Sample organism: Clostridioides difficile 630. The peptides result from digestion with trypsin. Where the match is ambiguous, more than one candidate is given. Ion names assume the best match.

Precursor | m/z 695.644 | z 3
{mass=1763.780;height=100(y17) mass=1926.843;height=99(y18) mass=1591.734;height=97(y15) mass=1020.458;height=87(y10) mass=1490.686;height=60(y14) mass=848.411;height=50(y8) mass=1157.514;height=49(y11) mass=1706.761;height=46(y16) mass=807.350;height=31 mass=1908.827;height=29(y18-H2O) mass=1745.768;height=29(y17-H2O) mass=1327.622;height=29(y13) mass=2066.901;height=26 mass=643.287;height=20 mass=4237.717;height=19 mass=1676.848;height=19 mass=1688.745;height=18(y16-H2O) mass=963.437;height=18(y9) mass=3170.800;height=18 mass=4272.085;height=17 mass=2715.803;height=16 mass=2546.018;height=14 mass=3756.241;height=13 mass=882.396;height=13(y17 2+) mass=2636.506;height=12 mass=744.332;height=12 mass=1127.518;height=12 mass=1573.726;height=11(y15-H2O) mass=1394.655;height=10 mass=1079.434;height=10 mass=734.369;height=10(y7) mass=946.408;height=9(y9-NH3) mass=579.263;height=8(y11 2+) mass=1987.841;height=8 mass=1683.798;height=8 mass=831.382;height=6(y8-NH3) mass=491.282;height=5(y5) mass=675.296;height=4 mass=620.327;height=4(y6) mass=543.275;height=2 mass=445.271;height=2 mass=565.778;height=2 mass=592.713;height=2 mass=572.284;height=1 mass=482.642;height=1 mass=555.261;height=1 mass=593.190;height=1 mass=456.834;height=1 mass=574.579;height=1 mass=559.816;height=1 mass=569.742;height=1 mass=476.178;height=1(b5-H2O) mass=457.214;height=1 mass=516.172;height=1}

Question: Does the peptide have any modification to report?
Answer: Modified: yes (deamidation on N12).

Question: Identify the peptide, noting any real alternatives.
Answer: GTYGDTYGIHGN[Deamidated]NNESSIGK
How sure: 98%
Competing matches: none close

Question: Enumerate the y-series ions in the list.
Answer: y5, y6, y7, y8, y9, y10, y11, y13, y14, y15, y16, y17 and y18.

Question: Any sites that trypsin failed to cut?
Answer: No missed cleavages.